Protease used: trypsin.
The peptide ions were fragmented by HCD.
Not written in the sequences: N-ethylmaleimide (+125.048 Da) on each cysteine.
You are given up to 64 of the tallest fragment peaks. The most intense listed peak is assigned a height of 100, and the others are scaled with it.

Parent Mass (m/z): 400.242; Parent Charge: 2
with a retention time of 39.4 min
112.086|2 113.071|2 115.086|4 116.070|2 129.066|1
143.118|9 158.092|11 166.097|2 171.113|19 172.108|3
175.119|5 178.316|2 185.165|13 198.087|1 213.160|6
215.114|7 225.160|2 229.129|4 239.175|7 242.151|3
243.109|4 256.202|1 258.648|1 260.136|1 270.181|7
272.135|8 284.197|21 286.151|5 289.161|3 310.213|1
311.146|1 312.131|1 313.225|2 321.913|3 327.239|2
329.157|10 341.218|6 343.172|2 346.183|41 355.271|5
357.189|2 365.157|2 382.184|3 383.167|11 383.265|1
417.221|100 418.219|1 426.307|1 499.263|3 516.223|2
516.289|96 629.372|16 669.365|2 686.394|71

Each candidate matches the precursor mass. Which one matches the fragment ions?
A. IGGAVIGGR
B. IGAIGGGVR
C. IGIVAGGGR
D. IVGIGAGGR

Candidate C. Matches (b and y ions) = 5 for A, 5 for B, 11 for C and 7 for D.

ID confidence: firm, 99%
Assigned peaks: y5 at 417.221 | y6 at 516.289 | y8 at 686.394 | y4 at 346.183 | b3 at 284.197 | b2 at 171.113 | y7 at 629.372 | int(IV-28) at 185.165 | y1-17 at 158.092 | y4-17 at 329.157 | a2 at 143.118 | y3-17 at 272.135 | int(GIV) at 270.181 | y2-17 at 215.114 | int(IV) at 213.160 | int(GIVA) at 341.218 | y1 at 175.119 | a4 at 355.271 | int(AGGG) at 243.109 | y3 at 289.161 | y6-17 at 499.263 | y8-17 at 669.365 | imm(R-17) at 112.086 | int(AG) at 129.066 | a3 at 256.202 | b4 at 383.265 | y6^2+ at 258.648